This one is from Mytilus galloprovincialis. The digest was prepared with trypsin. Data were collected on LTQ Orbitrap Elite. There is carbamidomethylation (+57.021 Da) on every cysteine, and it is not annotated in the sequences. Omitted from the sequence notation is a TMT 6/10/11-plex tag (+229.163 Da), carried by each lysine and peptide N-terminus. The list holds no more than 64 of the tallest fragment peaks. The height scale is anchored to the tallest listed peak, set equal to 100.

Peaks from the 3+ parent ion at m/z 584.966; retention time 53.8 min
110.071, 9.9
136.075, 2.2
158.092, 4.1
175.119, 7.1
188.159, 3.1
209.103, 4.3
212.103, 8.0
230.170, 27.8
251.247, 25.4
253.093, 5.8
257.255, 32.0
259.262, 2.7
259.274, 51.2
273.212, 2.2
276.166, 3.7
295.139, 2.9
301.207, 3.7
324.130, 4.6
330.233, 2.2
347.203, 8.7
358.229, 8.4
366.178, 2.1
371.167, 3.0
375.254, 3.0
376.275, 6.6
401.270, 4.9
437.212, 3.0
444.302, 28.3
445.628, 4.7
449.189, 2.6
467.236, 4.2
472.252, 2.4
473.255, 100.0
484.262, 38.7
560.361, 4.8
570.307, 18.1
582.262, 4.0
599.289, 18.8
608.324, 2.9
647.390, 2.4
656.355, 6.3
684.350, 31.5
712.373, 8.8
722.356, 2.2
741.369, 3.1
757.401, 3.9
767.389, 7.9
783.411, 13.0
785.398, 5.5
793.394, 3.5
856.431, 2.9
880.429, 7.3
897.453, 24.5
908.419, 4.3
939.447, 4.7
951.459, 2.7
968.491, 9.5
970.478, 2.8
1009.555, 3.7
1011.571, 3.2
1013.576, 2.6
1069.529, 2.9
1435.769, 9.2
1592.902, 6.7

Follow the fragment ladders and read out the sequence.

In neutral form, the 3+ precursor at m/z 584.966 has a mass of 1751.876 Da.

The y series goes from the C-terminus, and its starting value is water plus a proton (19.018):
y1 175.119: +156.101 = R
y2 276.166: +101.047 = T
y3 347.203: +71.037 = A
y4 484.262: +137.059 = H
y5 599.289: +115.027 = D
y6 712.373: +113.084 = L/I
y7 783.411: +71.038 = A
y8 897.453: +114.042 = N
y9 968.491: +71.038 = A
y10 1069.529: +101.038 = T
From: last y ion; to: whole peptide (MH+); difference: 683.35 = a gap, not read here

With a proton (1.007) as the starting point, the b ladder from the N-terminus reads:
b1 301.207: +300.200 = A with the terminal +229.16
b2 358.229: +57.022 = G
b3 473.255: +115.026 = D
b4 570.307: +97.052 = P
b5 684.350: +114.043 = N
b6 785.398: +101.048 = T
b7 856.431: +71.033 = A
b8 970.478: +114.047 = N

The peptide matched here is AGDPNTANAIDHATR; its mass is calculated as 1751.875 Da. The masses do not tell L from I, so that choice is not read from the ladders.

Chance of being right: 99%
Assigned peaks:
175.12 → y1
276.17 → y2
347.20 → y3
484.26 → y4
599.29 → y5
712.37 → y6
783.41 → y7
897.45 → y8
968.49 → y9
1069.53 → y10
301.21 → b1
358.23 → b2
473.26 → b3
570.31 → b4
684.35 → b5
785.40 → b6
856.43 → b7
970.48 → b8
158.09 → y1-NH3
467.24 → y4-NH3
582.26 → y5-NH3
880.43 → y8-NH3
951.46 → y9-NH3
767.39 → b6-H2O
273.21 → a1
330.23 → a2
656.36 → a5
757.40 → a6
209.10 → internal-HA
212.10 → internal-PN
253.09 → internal-DH
324.13 → internal-DHA
366.18 → internal-IDH
437.21 → internal-AIDH
110.07 → imm(H)
230.17 → cleaved tag